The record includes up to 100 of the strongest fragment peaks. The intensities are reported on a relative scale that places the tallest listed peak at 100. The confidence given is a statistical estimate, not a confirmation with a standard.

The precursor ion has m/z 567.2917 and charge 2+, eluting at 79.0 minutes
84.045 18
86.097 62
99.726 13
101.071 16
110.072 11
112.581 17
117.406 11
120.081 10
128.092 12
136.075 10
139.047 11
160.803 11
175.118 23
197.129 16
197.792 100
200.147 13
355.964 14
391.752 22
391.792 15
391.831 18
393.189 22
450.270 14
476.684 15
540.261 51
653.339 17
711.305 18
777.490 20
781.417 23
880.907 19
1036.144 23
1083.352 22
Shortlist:
* (-17.03)-QIQQLFSMR [0.99]
Monoisotopic mass: 1132.5699 Da | Mass error: -0.9 ppm | Explained intensity: 35% | Backbone bonds with an ion: 4 of 8 | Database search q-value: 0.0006 | Protein match: Leucine-rich repeat flightless-interacting protein 2 (A0A5K4F4D7) | Location: 289-297 | Protein's organism: Schistosoma mansoni
Marked peaks: imm(L/I) (86.10), y4 (540.26), y1 (175.12), y3 (393.19), a1 (84.05), y5 (653.34), a2 (197.13), imm(Q) (101.07), imm(F) (120.08)

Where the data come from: Taxon: Schistosoma mansoni. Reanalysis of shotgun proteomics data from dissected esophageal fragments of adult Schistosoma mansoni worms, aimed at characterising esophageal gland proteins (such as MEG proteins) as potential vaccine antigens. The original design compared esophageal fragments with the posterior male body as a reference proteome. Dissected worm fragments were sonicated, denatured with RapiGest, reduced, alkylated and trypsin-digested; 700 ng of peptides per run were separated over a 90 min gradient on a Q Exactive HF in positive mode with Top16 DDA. Sample conditions: material: esophageal fragment of adult worm; time: adult, 45 days after mouse infection. Cleavage enzyme: trypsin. The instrument in this experiment was Q Exactive HF.